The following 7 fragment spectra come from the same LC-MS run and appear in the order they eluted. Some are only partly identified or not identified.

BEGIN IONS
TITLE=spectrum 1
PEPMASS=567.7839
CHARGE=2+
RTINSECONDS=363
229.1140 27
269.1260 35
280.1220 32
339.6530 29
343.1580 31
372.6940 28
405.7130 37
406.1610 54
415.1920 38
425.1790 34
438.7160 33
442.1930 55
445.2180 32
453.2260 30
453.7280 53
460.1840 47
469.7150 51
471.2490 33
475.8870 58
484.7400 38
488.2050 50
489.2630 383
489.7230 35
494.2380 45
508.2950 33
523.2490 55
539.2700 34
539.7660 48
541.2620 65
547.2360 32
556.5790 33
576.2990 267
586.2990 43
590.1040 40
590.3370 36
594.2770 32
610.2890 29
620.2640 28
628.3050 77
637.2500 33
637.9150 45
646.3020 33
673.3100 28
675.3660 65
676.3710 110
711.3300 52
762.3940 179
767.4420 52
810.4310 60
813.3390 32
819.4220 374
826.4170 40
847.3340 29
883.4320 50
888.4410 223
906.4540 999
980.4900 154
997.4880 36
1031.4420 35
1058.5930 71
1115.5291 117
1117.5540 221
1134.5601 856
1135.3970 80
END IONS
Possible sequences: {"EVSGSVSPGTKS": "99%"}
Marked peaks:
b2 229.1140
int. SPGT 343.1580
y8-H2O++ 372.6940
b5-H2O 442.1930
y10-NH3++ 445.2180
y10++ 453.7280
y5-H2O 471.2490
y5 489.2630
b6-H2O 541.2620
y6 576.2990
b7-H2O 628.3050
b7 646.3020
y7 675.3660
y8 762.3940
y9 819.4220
b10-H2O 883.4320
y10-H2O 888.4410
y10 906.4540
precursor 1134.5601

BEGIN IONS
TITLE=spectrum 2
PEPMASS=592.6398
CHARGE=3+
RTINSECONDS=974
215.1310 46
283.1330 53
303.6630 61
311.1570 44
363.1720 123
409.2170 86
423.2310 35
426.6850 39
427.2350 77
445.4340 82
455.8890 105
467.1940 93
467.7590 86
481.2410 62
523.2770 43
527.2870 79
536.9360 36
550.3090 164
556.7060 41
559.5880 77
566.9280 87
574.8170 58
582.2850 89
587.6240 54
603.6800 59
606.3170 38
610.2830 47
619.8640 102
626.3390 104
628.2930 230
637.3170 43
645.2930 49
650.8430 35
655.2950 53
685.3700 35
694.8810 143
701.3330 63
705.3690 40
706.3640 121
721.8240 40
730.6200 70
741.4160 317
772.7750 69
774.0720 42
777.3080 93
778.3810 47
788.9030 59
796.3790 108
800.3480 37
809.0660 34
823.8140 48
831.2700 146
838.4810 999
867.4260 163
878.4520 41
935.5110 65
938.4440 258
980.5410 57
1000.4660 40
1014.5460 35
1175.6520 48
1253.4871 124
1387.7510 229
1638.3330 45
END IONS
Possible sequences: {"SETAPAAPAAAPPAEKTPV": "90%"}
Marked peaks:
y12++ 574.8170
b7-H2O 610.2830
y6-H2O 626.3390
b7 628.2930
y15-H2O++ 685.3700
y7 741.4160
b9-H2O 778.3810
b9 796.3790
y8 838.4810
b10 867.4260
b11 938.4440
y10 980.5410
y15 1387.7510

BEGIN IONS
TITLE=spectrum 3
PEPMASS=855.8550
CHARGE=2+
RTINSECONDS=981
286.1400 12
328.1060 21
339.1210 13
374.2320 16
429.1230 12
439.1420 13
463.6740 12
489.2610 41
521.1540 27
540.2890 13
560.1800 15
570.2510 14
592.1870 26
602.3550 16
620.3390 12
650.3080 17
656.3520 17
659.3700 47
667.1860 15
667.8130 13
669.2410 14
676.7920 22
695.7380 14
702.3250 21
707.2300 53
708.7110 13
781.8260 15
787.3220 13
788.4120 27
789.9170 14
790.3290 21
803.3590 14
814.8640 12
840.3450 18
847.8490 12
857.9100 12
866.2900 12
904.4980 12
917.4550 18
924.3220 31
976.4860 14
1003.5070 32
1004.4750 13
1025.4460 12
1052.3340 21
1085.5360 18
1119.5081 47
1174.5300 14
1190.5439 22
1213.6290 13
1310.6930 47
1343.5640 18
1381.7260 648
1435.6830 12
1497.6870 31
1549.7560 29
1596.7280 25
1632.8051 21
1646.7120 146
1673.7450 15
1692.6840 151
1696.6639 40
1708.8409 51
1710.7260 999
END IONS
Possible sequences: {"M[Oxidation]EDEADSEEGLDLKGG": "90%"}
Marked peaks:
y5 489.2610
b4 521.1540
b5 592.1870
y6 602.3550
y7 659.3700
b6 707.2300
y8 788.4120
y9 917.4550
y10 1004.4750
b9 1052.3340
y11 1119.5081
y12 1190.5439

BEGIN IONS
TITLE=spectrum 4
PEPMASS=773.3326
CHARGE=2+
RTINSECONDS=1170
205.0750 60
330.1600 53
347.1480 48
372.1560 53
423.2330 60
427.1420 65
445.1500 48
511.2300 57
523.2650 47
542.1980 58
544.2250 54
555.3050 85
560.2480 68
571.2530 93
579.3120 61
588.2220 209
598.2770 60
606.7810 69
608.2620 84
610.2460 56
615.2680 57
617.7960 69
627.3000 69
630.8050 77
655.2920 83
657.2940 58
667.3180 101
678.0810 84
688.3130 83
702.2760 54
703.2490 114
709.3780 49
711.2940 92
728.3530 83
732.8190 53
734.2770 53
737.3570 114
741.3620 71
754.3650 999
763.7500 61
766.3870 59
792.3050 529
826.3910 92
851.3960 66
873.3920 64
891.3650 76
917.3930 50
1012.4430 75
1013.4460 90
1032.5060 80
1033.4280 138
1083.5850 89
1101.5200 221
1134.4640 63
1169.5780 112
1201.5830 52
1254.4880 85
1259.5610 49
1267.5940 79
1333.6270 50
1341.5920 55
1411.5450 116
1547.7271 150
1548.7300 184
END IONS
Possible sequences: {"GEEEPLVGSEDGAADA": "35%"}
Marked peaks:
b4-H2O 427.1420
b4 445.1500
a6 627.3000
b6 655.2920
b7 754.3650
y9 792.3050
y10 891.3650
y12 1101.5200
b14 1341.5920

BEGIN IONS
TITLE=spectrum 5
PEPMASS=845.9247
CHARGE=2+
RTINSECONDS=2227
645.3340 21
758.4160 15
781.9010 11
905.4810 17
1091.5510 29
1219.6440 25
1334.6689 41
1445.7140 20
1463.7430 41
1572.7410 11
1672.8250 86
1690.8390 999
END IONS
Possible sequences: {"EVQDKGEFLAEGGGVR": "90%"}
Marked peaks:
y7 645.3340
y8 758.4160
y9 905.4810
y11 1091.5510
y12 1219.6440
y13 1334.6689
y14-NH3 1445.7140
precursor 1690.8390

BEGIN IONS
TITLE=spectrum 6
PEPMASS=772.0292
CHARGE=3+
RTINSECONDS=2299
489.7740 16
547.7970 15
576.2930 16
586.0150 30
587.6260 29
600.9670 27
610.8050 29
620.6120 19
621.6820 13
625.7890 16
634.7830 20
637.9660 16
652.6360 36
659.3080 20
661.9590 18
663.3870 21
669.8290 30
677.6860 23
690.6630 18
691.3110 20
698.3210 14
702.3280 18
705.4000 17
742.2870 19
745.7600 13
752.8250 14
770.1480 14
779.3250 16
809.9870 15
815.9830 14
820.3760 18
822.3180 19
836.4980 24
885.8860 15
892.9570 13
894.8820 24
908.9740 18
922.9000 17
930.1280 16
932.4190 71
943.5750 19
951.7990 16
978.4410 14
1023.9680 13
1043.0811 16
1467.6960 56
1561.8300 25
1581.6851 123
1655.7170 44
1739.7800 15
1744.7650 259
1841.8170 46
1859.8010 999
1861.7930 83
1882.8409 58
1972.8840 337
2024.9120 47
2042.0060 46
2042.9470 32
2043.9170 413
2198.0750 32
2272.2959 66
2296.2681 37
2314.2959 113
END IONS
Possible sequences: {"AQAAIDYDEDEDGRPKVHVDA": "25%"}
Marked peaks:
y9++ 489.7740
y17-NH3++ 978.4410
y14 1581.6851
y15 1744.7650
y16 1859.8010
y17 1972.8840
y18 2043.9170

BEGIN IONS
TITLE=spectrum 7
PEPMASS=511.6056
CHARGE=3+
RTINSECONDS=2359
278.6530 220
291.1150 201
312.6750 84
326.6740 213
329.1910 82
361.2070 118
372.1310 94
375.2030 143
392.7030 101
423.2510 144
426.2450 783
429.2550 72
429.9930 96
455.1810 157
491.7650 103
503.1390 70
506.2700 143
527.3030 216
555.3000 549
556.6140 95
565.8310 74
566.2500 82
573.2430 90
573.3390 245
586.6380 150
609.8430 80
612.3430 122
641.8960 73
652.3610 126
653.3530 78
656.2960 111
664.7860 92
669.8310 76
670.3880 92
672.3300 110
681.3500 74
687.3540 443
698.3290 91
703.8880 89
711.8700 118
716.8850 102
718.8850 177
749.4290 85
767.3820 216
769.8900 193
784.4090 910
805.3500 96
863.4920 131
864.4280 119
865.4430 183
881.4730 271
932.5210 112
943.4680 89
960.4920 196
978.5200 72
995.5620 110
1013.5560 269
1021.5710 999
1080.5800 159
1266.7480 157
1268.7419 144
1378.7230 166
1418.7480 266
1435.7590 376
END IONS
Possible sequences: {"PGPRFPPPNFPGPR": "99%"}
Marked peaks:
y5-NH3++ 278.6530
y3 329.1910
b7++ 375.2030
y7++ 392.7030
y4 426.2450
a5 527.3030
b5 555.3000
b6 652.3610
y12-NH3++ 681.3500
y6 687.3540
y7-NH3 767.3820
y7 784.4090
y8-NH3 864.4280
y8 881.4730
b9-NH3 943.4680
b9 960.4920
y9 978.5200
y12 1378.7230
y13-NH3 1418.7480
y13 1435.7590

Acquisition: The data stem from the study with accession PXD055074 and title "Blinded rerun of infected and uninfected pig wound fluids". Organism: Sus scrofa domesticus. The sample: material: wound fluid from dressing; time: 24 hours post infection (day 1); extract: endogenous peptides (30 kDa filtrate). Proteins were cut into peptides with trypsin. Instrument: timsTOF HT.